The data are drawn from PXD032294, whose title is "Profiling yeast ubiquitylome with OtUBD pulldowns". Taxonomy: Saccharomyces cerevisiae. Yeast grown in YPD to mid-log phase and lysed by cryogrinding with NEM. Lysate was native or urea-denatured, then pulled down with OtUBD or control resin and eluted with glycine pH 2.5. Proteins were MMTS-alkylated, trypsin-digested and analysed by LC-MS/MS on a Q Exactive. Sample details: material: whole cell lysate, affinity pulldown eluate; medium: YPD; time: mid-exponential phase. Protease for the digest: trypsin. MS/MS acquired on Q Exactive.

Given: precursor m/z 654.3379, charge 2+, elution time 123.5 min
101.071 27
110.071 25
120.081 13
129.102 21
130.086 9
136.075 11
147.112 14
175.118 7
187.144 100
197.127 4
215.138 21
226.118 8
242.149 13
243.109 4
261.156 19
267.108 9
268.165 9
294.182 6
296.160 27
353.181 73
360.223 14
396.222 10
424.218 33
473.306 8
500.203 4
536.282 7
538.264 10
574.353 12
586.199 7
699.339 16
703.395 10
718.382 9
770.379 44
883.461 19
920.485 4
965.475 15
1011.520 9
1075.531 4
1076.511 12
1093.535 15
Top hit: TIQC(mmts)LETIVNK
How sure: very strong
Modifications: methylthio (MMTS) blocking on C4 | Formula: C55H98N14O18S2 | Mass error: -1.0 ppm | Share of listed intensity explained: 46% | Cleavages seen: 8 of 10 | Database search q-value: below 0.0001 | Neutral mass: 1306.661 Da
Identified fragments:
ion	m/z
y1+	147.11
y2+	261.16
y3+	360.22
y4+	473.31
y5+	574.35
y6+	703.40
y8+	965.48
y9+	1093.54
b2+	215.14
y1-H2O+	129.10
y1-NH3+	130.09
y9-H2O+	1075.53
y9-NH3+	1076.51
y9-H2O++	538.26
b2-H2O+	197.13
a2+	187.14
Q immonium	101.07